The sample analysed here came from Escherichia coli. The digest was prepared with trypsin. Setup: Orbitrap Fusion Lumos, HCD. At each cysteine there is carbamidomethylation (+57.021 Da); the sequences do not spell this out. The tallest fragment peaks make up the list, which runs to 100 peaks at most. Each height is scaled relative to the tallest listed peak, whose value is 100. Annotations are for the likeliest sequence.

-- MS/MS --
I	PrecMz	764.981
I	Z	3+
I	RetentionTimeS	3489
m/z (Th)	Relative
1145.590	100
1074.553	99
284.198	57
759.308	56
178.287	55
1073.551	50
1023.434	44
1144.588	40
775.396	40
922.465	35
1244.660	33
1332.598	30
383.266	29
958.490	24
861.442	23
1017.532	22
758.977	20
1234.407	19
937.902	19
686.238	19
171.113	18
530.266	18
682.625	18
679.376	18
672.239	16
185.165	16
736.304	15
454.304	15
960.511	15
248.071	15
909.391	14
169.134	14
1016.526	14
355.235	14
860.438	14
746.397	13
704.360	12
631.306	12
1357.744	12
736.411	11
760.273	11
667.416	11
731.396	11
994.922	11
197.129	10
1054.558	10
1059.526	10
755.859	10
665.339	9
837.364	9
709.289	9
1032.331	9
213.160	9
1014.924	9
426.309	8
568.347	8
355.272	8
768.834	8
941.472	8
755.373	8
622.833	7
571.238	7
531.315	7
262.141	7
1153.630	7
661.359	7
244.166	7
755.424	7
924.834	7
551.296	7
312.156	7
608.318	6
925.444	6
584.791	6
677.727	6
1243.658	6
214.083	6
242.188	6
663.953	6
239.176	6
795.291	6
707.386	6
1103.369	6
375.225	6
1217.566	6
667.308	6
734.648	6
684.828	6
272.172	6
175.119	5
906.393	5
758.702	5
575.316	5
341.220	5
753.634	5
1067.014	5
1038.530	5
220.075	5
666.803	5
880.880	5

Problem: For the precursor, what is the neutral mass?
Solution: Neutral mass: 2291.921 Da; formula: (m/z − 1.00728) × 3.

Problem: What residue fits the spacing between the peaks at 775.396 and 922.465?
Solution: The gap amounts to 147.069; the matching residue is phenylalanine (F) at residue mass 147.068.

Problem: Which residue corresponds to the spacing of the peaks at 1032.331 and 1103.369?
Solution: The separation is 71.038, consistent with alanine (A) at residue mass 71.037.

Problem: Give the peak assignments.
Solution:
175.119: y1 +R
575.316: y5
704.360: y6 +E
775.396: y7 +A
922.465: y8 +F
1059.526: y9 +H
530.266: y9++
631.306: y11++ +AM
768.834: y13++ +CD
837.364: y14++ +H
880.880: y15++ +S
909.391: y16++ +G
937.902: y17++ +G
994.922: y18++ +N
1023.434: y19++ +G
682.625: y19+++
248.071: b2 +SC
1032.331: b10
1103.369: b11 +A
1234.407: b12 +M
686.238: b13++ +H
795.291: b15++ +FA
1014.924: y19-NH3++
677.727: b13-NH3++
220.075: a2
758.977: p-H2O+++
759.308: p-NH3+++

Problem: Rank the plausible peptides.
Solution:
- SCGNGGSHCDAMHFAEELTGR 99%